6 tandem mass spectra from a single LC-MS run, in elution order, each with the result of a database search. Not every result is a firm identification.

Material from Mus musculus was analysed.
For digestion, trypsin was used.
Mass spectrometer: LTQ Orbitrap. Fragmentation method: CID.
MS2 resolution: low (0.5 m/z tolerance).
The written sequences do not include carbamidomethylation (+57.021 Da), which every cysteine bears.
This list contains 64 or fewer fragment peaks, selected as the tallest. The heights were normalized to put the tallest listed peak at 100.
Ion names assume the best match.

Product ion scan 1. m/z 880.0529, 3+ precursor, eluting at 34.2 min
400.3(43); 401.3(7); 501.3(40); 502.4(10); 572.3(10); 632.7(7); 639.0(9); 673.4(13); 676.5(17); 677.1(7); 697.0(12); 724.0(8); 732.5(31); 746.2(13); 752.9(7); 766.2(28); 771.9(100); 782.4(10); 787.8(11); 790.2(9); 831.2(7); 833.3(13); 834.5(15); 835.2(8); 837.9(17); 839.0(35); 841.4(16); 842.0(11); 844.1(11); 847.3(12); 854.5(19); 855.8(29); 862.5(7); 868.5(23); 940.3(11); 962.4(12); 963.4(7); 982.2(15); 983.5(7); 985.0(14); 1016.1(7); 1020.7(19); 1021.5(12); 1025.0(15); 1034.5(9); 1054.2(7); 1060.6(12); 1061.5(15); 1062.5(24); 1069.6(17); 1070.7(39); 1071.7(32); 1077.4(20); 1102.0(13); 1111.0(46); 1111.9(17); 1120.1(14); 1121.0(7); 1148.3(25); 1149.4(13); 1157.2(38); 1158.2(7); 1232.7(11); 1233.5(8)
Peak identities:
- 400.3: y3
- 501.3: y4
- 572.3: y5
- 673.4: y6
- 833.3: y7
- 962.4: y8
- 1077.4: y9
- 639.0: y11++
- 982.2: y18++
- 1157.2: y21++
- 771.9: y21+++
- 676.5: b6
- 746.2: b14++
- 839.0: b16++
- 983.5: b18++
- 1069.6: b20++
- 1232.7: b23++
- 632.7: b13-H3PO4++
- 697.0: b14-H3PO4++
- 790.2: b16-H3PO4++
- 854.5: b17-H3PO4++
- 985.0: b19-H3PO4++
- 1025.0: b19-H2O++
- 1020.7: b20-H3PO4++
- 1111.0: b21-H2O++
- 732.5: b8-H3PO4 or b15-H3PO4++
- 1148.3: y21-H2O++ or y10
- 401.3: y3 M+1
- 502.4: y4 M+1
- 963.4: y8 M+1
Likeliest peptide: SGT[+79.9663]PPRPGSVTNMQADECTATPQR (tentative) or S[+79.9663]GTPPRPGSVTNMQADECTATPQR (speculative)
The site of the modification is ambiguous.
Protein's organism: Mus musculus

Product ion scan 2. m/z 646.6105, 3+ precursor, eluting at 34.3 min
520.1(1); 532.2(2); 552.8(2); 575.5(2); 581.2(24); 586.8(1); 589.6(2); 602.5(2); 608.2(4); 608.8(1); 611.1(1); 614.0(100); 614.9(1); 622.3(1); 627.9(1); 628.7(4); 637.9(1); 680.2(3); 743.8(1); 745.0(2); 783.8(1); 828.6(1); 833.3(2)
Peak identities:
- 581.2: y10++
- 680.2: b7-H3PO4
- 614.0: prec-H3PO4+++
Likeliest peptide: NGPRDAS[+79.9663]PPGS[+79.9663]EPEIVR (good)
Calculated monoisotopic mass: 1936.8081 Da

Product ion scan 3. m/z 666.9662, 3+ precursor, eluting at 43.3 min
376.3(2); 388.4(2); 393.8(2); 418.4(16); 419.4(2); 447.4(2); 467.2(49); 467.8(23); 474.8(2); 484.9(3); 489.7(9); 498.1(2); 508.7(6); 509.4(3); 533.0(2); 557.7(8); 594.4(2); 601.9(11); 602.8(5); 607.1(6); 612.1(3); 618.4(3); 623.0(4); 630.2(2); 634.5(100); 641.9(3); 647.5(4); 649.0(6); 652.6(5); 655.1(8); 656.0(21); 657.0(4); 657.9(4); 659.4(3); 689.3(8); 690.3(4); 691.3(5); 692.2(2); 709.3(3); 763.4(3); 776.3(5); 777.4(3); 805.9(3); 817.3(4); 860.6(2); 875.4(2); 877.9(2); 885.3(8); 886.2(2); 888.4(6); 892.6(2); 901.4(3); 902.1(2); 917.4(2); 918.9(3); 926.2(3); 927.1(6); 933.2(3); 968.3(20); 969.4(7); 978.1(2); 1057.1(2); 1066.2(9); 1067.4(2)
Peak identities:
- 933.2: y9
- 467.2: y9++
- 557.7: y10++
- 656.0: y12++
- 691.3: y13++
- 618.4: b5
- 689.3: b6
- 885.3: b8
- 1066.2: b9
- 508.7: y10-H3PO4++
- 901.4: y17-H3PO4++
- 968.3: b9-H3PO4
- 484.9: b9-H3PO4++
- 630.2: b12-H3PO4++
- 418.4: y9-H3PO4++ or y8++
- 634.5: prec-H3PO4+++
- 690.3: b6 M+1
- 886.2: b8 M+1
- 969.4: b9-H3PO4 M+1
Likeliest peptide: VHAYFAPVT[+79.9663]PPPS[+79.9663]VGGSR (good) or VHAYFAPVT[+79.9663]PPPSVGGS[+79.9663]R (speculative)
The site of the modification is ambiguous.
Calculated monoisotopic mass: 1997.8802 Da; Protein's organism: Mus musculus

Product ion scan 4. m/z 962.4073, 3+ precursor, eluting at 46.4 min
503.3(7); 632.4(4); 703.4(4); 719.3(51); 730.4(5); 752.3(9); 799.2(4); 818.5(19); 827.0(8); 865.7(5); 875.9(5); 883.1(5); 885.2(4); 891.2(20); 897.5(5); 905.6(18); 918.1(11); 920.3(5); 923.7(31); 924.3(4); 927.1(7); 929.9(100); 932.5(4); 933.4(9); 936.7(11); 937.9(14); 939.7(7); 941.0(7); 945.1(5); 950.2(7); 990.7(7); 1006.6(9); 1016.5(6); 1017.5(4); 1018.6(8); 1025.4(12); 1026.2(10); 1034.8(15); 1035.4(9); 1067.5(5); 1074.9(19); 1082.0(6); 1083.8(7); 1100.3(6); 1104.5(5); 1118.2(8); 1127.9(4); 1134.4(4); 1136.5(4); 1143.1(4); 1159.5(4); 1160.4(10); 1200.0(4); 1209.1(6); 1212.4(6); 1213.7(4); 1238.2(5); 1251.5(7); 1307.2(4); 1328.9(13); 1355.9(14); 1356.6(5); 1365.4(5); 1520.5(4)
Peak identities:
- 503.3: y4
- 632.4: y5
- 719.3: y6
- 905.6: y8
- 1006.6: y9
- 1067.5: y18++
- 1209.1: y21++
- 703.4: b12++
- 1520.5: b13
- 875.9: b15++
- 1034.8: b18++
- 1355.9: b24++
- 945.1: y17-H3PO4++
- 1018.6: y18-H3PO4++
- 923.7: y24-H2O+++
- 827.0: b15-H3PO4++
- 891.2: b16-H3PO4++
- 1074.9: b19-H2O++
- 1143.1: b21-H3PO4++
- 1307.2: b24-H3PO4++
- 818.5: y7 or b14++
- 1160.4: y20++ or y21-H3PO4++
- 929.9: prec-H3PO4+++
Likeliest peptide: VLQKPSVFGS[+79.9663]DS[+79.9663]DDDETSVSESLQR (good) or VLQKPS[+79.9663]VFGS[+79.9663]DSDDDETSVSESLQR (speculative)
The site of the modification is ambiguous.
Calculated monoisotopic mass: 2884.2053 Da; Protein's organism: Mus musculus

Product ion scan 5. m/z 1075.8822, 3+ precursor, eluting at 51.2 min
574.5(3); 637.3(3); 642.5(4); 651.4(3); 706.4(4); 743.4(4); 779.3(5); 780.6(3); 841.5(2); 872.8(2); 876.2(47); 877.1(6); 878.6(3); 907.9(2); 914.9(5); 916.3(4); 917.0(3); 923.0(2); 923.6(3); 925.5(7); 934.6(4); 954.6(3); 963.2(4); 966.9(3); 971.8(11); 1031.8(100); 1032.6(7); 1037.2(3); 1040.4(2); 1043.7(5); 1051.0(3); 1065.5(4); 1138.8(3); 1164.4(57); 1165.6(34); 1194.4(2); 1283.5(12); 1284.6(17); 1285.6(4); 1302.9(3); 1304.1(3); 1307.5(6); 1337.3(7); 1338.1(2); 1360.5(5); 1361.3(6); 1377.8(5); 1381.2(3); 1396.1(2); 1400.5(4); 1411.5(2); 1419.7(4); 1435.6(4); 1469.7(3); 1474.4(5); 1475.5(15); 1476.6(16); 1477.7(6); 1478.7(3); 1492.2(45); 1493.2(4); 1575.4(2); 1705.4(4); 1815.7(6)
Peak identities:
- 1283.5: y12
- 1411.5: y13
- 876.2: y16++
- 1031.8: y19++
- 1164.4: b10
- 1360.5: b12
- 1475.5: b13
- 907.9: b16++
- 971.8: b17++
- 1492.2: b27++
- 923.0: b17-H3PO4++
- 1165.6: b10 M+1
- 1361.3: b12 M+1
Likeliest peptide: SSTRT[+79.9663]PELIVPVDPELQPSTSTEQPVIPK (tentative) or SS[+79.9663]TRTPELIVPVDPELQPSTSTEQPVIPK (speculative) or S[+79.9663]STRTPELIVPVDPELQPSTSTEQPVIPK (speculative) or SST[+79.9663]RTPELIVPVDPELQPSTSTEQPVIPK (speculative)
The site of the modification is ambiguous.
Protein's organism: Mus musculus

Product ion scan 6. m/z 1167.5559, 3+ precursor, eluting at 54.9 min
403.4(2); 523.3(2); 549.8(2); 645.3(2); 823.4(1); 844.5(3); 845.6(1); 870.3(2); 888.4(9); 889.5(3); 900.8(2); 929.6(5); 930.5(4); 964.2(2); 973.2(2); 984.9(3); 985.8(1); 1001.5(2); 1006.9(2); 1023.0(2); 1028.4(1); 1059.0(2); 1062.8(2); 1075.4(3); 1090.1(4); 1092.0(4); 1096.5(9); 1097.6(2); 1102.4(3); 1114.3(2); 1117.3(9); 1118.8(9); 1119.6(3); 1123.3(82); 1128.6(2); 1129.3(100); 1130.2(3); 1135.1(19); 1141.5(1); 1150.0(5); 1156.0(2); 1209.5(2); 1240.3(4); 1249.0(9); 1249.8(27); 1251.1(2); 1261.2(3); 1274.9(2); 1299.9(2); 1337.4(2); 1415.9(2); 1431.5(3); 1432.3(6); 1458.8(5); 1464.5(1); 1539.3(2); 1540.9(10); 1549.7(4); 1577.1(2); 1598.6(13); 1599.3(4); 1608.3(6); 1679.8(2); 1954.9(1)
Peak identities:
- 844.5: y15++
- 929.6: y17++
- 1249.0: y24++
- 1006.9: y28+++
- 1549.7: b29++
- 1240.3: y24-H2O++
- 1118.8: y31-H2O+++
- 1458.8: b14-H3PO4
- 1096.5: b22-H3PO4++
- 1540.9: b29-H2O++
- 1598.6: b30-H2O++ or b30-NH3++
- 1135.1: prec-H3PO4+++
Likeliest peptide: EVS[+79.9663]SRPST[+79.9663]PGLSVVSGISATSEDIPNKIEDLR (speculative) or EVSS[+79.9663]RPST[+79.9663]PGLSVVSGISATSEDIPNKIEDLR (speculative) or EVS[+79.9663]SRPS[+79.9663]TPGLSVVSGISATSEDIPNKIEDLR (speculative) or EVSSRPS[+79.9663]T[+79.9663]PGLSVVSGISATSEDIPNKIEDLR (speculative)
The site of the modification is ambiguous.